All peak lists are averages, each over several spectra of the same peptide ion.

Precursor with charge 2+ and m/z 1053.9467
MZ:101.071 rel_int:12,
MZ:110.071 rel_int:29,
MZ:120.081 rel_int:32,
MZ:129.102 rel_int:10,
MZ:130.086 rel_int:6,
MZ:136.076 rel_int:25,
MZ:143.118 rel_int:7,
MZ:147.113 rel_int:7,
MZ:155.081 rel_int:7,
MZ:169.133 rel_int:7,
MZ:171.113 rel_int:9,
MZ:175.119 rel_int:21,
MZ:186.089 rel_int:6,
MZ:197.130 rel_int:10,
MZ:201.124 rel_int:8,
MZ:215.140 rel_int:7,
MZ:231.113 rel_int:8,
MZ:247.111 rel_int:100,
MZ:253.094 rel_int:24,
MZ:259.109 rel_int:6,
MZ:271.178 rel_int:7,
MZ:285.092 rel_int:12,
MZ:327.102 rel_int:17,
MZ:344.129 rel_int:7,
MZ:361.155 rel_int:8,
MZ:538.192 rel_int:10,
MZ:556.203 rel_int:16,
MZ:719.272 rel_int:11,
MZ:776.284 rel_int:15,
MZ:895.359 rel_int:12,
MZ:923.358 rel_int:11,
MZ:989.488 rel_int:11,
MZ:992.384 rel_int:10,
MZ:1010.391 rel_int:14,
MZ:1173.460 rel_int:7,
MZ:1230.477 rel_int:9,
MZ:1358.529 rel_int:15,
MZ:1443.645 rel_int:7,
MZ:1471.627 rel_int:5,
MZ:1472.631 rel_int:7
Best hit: HDTSDYGFSYGAGLQFNPM
Match confidence: 99%
Alternative assignments: none
Modified residues: none
Elemental formula: C94H127N23O31S
Intensity explained: 73%
Backbone bonds with an ion: 12 of 18
Residues the ladder does not order: H1-D2, T3-D5, A12-G13, Q15-F16, P18-M19
What each peak is:
MZ:101.071 rel_int:12 label:imm Q,
MZ:110.071 rel_int:29 label:imm H,
MZ:120.081 rel_int:32 label:imm F,
MZ:129.102 rel_int:10 label:?,
MZ:130.086 rel_int:6 label:?,
MZ:136.076 rel_int:25 label:imm Y,
MZ:143.118 rel_int:7 label:GL-28 internal,
MZ:147.113 rel_int:7 label:?,
MZ:155.081 rel_int:7 label:?,
MZ:169.133 rel_int:7 label:?,
MZ:171.113 rel_int:9 label:GL internal,
MZ:175.119 rel_int:21 label:?,
MZ:186.089 rel_int:6 label:GAG internal,
MZ:197.130 rel_int:10 label:?,
MZ:201.124 rel_int:8 label:?,
MZ:215.140 rel_int:7 label:?,
MZ:231.113 rel_int:8 label:?,
MZ:247.111 rel_int:100 label:y2,
MZ:253.094 rel_int:24 label:b2,
MZ:259.109 rel_int:6 label:?,
MZ:271.178 rel_int:7 label:?,
MZ:285.092 rel_int:12 label:?,
MZ:327.102 rel_int:17 label:?,
MZ:344.129 rel_int:7 label:y3-17,
MZ:361.155 rel_int:8 label:y3,
MZ:538.192 rel_int:10 label:b5-18,
MZ:556.203 rel_int:16 label:b5,
MZ:719.272 rel_int:11 label:b6,
MZ:776.284 rel_int:15 label:b7,
MZ:895.359 rel_int:12 label:a8,
MZ:923.358 rel_int:11 label:b8,
MZ:989.488 rel_int:11 label:?,
MZ:992.384 rel_int:10 label:b9-18,
MZ:1010.391 rel_int:14 label:b9,
MZ:1173.460 rel_int:7 label:b10,
MZ:1230.477 rel_int:9 label:b11,
MZ:1358.529 rel_int:15 label:b13,
MZ:1443.645 rel_int:7 label:?,
MZ:1471.627 rel_int:5 label:b14,
MZ:1472.631 rel_int:7 label:b14 M+1

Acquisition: Sample origin: Escherichia coli. Tandem mass spectra were obtained by HCD.